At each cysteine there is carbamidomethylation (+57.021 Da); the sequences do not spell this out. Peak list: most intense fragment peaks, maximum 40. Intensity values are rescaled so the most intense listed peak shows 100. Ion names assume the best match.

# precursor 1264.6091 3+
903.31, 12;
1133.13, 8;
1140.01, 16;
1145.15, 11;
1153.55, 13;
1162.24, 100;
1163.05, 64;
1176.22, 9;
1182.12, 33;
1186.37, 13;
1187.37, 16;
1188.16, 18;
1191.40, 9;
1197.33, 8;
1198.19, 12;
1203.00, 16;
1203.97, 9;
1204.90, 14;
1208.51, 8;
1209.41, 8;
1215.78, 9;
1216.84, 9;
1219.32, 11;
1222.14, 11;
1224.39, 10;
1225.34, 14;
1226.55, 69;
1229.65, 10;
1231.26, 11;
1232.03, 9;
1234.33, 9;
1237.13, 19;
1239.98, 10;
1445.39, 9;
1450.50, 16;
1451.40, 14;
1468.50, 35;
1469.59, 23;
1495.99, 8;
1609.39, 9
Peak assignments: y9 (903.31), y22(2+) (1162.24), y23(2+) (1226.55), y28(2+) (1495.99), b13 (1468.50), b22(2+) (1203.00), b13-18 (1450.50), b13-18 isotope (1451.40), b13 isotope (1469.59)
Top candidate: ETPSCPKPVQDTQPPESPVENSEQLLQTNSGAVAR at M+1
Chance of being right: 35%
Alternative assignments: ETPSCPKPVQDTQPPESPVENSEQ[+0.9840]LLQTNSGAVAR (prob. 10%); ETPSCPKPVQDTQPPESPVEN[+0.9840]SEQLLQTNSGAVAR (prob. 5%); ETPSCPKPVQDTQ[+0.9840]PPESPVENSEQLLQTNSGAVAR (prob. 5%)
Observed mass: 3790.805 Da (M+1 peak)

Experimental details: The protein sample was treated with trypsin for digestion. Note that fragmentation was by CID. Expect fragment mass errors of up to 0.5 m/z.